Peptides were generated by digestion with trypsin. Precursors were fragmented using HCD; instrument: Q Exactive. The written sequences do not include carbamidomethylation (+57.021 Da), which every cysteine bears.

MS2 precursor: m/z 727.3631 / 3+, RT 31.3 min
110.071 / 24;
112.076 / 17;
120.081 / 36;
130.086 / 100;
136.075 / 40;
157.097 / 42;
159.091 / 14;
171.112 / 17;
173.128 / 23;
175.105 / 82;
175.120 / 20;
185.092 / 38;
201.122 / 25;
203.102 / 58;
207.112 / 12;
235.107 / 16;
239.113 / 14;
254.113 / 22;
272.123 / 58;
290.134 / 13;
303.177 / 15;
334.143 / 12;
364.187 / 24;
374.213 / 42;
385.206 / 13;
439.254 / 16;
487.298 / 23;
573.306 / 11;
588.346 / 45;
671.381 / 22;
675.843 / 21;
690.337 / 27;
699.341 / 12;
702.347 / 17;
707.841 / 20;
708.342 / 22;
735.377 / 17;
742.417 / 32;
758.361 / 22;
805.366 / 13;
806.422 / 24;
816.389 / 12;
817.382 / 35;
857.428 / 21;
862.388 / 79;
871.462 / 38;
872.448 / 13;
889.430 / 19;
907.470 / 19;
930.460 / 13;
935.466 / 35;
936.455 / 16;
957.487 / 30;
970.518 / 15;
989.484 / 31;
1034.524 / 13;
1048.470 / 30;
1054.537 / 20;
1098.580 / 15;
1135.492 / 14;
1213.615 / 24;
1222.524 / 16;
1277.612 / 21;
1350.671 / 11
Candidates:
  TTSLYVTHDQVEAM[Oxidation]TLAQR (0.99)
Formula: C92H150N26O33S; Stretches of unproven order: Y5-V6, D9-Q10
Assignments:
  110.071 Imm-H
  136.075 Imm-Y
  173.128 internal SL-CO
  175.105 a2
  175.120 y1
  185.092 b2-H2O
  201.122 internal SL
  203.102 b2
  239.113 internal TH
  272.123 b3-H2O
  290.134 b3
  303.177 y2
  364.187 internal SLY
  374.213 y3
  385.206 b4-H2O
  487.298 y4
  588.346 y5
  671.381 y6-CH4SO
  675.843 y12-CH4SO++
  707.841 y12++
  708.342 y12++ iso1
  735.377 y6
  742.417 y7-CH4SO
  758.361 y13++
  806.422 y7
  857.428 y15-CH4SO++
  871.462 y8-CH4SO
  889.430 y15++
  935.466 y8
  957.487 y17-CH4SO++
  989.484 y17++
  1034.524 y9
  1098.580 y10-CH4SO
  1213.615 y11-CH4SO
  1277.612 y11
  1350.671 y12-CH4SO